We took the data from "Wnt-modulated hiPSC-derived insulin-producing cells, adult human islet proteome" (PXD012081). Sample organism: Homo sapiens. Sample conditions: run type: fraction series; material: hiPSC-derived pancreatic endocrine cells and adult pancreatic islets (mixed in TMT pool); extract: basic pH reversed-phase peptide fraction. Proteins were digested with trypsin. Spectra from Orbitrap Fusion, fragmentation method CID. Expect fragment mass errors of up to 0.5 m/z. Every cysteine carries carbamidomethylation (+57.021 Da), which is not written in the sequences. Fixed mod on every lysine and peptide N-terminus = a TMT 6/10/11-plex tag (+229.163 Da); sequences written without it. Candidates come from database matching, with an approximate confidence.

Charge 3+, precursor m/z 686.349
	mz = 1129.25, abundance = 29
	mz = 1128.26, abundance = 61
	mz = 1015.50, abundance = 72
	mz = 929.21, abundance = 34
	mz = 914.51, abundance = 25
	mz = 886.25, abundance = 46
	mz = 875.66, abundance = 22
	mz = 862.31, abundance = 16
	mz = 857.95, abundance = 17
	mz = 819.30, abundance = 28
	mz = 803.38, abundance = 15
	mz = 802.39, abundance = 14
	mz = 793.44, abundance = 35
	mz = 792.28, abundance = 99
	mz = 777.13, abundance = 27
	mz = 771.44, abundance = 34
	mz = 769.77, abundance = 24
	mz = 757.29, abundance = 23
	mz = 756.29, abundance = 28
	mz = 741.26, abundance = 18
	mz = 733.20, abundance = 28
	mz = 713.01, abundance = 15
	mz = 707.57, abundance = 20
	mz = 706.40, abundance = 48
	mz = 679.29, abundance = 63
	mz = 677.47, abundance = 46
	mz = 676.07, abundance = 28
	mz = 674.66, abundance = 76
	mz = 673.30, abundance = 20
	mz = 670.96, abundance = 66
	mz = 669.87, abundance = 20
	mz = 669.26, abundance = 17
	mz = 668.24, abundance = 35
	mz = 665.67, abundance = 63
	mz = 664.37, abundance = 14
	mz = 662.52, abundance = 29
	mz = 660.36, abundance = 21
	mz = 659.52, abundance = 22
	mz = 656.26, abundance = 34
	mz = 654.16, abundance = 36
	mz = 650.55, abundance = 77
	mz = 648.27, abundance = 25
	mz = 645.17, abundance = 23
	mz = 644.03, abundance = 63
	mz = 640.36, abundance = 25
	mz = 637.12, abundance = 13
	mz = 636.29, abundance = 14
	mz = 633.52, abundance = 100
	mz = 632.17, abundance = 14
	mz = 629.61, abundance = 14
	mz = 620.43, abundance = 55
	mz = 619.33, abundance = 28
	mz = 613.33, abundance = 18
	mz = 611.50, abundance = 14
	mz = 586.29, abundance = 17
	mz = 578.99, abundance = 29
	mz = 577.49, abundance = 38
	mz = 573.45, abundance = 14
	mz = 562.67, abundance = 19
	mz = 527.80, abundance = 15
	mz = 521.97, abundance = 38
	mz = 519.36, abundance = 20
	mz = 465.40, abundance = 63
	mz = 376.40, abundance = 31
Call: LLAEDDELHLCLACR (almost certain)
Modifications: only the fixed ones | Elemental formula: C84[13C]4H146N23[15N]O28S2 | Explained intensity: 35% | Bonds covered: 10 of 14 | Source protein: 3-keto-steroid reductase/17-beta-hydroxysteroid dehydrogenase 7 (HSD17B7, P56937) | Position in protein: 22-36 | Protein's organism: Homo sapiens | Neutral mass: 2056.025 Da | Order not shown by the fragments: L2-E4, L12-A13, C14-R15
Fragment ions: 465.40 [y7++], 521.97 [y8++], 586.29 [y9++], 633.52 [b9++], 644.03 [y10++], 656.26 [b4], 679.29 [y5], 769.77 [b11++], 771.44 [b5], 792.28 [y6], 793.44 [y6 isotope], 857.95 [y14++], 862.31 [b13++], 886.25 [b6], 929.21 [y7], 1015.50 [b7]